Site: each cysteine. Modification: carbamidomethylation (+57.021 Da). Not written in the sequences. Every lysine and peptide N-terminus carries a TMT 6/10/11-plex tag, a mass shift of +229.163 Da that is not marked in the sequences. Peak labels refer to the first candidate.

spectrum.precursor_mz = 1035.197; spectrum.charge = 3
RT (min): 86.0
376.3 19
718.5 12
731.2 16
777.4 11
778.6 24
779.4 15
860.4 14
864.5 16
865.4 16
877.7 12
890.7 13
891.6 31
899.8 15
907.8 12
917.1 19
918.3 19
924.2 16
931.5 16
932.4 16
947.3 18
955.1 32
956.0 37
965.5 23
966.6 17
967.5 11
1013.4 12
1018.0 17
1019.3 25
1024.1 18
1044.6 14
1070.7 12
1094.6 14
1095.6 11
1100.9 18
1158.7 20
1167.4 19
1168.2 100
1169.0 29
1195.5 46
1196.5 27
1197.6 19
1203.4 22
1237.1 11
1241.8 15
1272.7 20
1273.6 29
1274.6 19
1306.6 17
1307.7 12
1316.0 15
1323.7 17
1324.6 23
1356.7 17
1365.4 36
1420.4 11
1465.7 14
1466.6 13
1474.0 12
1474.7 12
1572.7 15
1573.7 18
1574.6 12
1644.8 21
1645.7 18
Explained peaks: y9 = 1195.5 | b16^2 = 955.1 | y9 13C = 1196.5 | y7 = 965.5 | b10 = 1272.7 | y1 = 376.3 | y10 = 1323.7 | y7 13C = 966.6 | y6 = 864.5 | b7 = 931.5 | b13 = 1572.7 | y8 = 1094.6 | b6 = 860.4 | b8 = 1044.6 | b4 = 718.5 | y8 13C = 1095.6 | y5 = 777.4
Proposed sequence: CSLQAAAILDANDAHQTETSSSQVK - almost certain, 99%
Explained intensity: 26% | Measured neutral mass: 3102.569 Da | Order not fixed by the main ion series: C1-Q4, L9-D10, A11-D13, A14-H15, S21-V24

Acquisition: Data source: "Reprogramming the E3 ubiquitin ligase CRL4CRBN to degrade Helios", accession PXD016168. The sample was prepared from Homo sapiens. Recorded for this sample: run type: fraction series; strain: Jurkat; material: cells; health: T-cell acute lymphoblastic leukemia cell line; time: 4 hours; tmt channels: vehicle (DMSO) x3, ALV1 1 µM, ALV2 1 µM; fraction: 4. Digest: trypsin. Fragment spectra were generated by CID and measured on Orbitrap Fusion Lumos. The fragment scans are low resolution (about ±0.5 m/z).